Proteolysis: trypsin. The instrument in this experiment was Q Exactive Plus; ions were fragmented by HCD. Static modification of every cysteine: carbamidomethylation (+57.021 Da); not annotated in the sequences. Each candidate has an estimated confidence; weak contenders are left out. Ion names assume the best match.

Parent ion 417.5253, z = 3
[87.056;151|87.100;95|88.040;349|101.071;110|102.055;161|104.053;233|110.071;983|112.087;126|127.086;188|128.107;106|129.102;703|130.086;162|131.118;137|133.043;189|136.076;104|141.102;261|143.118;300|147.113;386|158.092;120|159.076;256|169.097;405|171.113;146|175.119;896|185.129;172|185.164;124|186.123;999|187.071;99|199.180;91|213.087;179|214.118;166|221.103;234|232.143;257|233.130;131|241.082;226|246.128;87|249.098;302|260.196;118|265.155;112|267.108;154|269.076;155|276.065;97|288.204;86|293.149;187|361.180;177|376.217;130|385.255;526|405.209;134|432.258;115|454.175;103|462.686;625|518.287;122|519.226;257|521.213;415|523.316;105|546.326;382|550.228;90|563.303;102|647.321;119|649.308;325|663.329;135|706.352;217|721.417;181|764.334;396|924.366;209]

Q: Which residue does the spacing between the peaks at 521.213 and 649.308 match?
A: Taking the difference yields 128.095, in agreement with lysine (K), residue mass 128.095.

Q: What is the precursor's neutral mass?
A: 1249.554 Da, found by subtracting 1.00728 from the m/z and multiplying the difference by 3.

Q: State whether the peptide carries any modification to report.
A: None to report.

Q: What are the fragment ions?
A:
87.056 → a1
88.040 → imm. D
102.055 → imm. E
112.087 → imm. R-NH3
133.043 → imm. C(cam)
158.092 → y1-NH3
175.119 → y1
186.123 → a2
214.118 → b2
232.143 → y2
361.180 → y3
454.175 → y7-NH3²⁺
462.686 → y7²⁺
519.226 → y8²⁺
521.213 → y4
649.308 → y5
764.334 → y6
924.366 → y7

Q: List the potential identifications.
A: NVICDKCEGR
Probability correct: 99%

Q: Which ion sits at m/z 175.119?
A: Assignment for m/z 175.119: y1, i.e. the last residue (R), charge 1+.